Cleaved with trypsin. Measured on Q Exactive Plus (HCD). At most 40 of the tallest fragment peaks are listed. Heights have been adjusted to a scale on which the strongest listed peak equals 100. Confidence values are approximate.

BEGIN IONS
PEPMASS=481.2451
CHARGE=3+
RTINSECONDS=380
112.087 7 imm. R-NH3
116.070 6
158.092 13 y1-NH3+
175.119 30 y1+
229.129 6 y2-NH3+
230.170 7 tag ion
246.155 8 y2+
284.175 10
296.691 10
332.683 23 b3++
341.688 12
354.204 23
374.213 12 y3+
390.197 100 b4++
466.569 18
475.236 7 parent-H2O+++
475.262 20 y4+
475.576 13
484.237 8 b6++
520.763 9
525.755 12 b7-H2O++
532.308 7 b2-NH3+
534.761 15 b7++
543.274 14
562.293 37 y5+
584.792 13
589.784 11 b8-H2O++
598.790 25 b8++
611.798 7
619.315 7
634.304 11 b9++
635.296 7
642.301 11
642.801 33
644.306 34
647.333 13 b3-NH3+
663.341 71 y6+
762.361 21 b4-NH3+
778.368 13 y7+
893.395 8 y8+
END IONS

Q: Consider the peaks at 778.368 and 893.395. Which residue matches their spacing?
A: The step is 115.027; aspartate (D) has residue mass 115.027 and matches it.

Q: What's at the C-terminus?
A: R (arginine).

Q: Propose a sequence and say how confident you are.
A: (tmt)-YRDDTSTQAR - 0.99